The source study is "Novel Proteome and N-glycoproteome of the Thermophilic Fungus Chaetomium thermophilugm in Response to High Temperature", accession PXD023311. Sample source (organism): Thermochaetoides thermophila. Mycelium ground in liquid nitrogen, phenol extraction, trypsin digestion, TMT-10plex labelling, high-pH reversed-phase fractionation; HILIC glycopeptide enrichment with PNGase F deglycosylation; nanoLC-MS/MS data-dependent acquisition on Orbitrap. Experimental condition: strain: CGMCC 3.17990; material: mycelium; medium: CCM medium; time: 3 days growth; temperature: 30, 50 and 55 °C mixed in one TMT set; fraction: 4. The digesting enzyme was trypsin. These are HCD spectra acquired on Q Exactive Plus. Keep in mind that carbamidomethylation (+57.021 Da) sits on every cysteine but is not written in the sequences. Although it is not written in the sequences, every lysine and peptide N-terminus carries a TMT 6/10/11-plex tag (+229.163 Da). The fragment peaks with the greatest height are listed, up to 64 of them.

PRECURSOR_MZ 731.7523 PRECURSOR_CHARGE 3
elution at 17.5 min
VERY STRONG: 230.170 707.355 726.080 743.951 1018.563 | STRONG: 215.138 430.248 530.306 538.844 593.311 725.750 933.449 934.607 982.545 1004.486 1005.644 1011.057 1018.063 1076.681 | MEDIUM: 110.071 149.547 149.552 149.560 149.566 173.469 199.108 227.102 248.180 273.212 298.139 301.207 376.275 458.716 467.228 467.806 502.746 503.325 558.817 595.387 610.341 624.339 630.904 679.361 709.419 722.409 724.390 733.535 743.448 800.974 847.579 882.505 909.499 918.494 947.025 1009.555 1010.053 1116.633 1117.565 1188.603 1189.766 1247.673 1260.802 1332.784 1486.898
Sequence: AEYNPEAIAASNKK (99%)
Modified residues: only the fixed ones
Theoretical neutral mass: 2192.2410 Da
Matched intensity: 63%
Backbone bonds with an ion: 12 of 13
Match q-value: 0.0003
Source protein: Putative pre-mRNA polyadenylation factor (CTHT_0031970, G0S4X1)
Neutral mass: 2192.235 Da
Order taken from the database: P5-E6
Annotation: 707.355 is b(4) | 743.951 is y(10)^2 | 230.170 is tag ion | 726.080 is prec-17^3 | 1004.486 is b(7) | 1076.681 is y(6) | 1005.644 is y(5) | 934.607 is y(4) | 430.248 is b(2) | 538.844 is y(6)^2 | 725.750 is prec-18^3 | 933.449 is b(6) | 593.311 is b(3) | 630.904 is y(8)^2 | 376.275 is y(1) | 882.505 is y(12)^2 | 503.325 is y(5)^2 | 947.025 is y(13)^2 | 467.806 is y(4)^2 | 301.207 is b(1) | 800.974 is y(11)^2 | 1189.766 is y(7) | 1117.565 is b(8) | 595.387 is y(7)^2 | 227.102 is internal PE | 298.139 is internal PEA | 847.579 is y(3) | 679.361 is a(4) | 1260.802 is y(8) | 1486.898 is y(10) | 273.212 is a(1) | 909.499 is b(13)^2 | 1188.603 is b(9) | 733.535 is y(2) | 199.108 is internal PE-28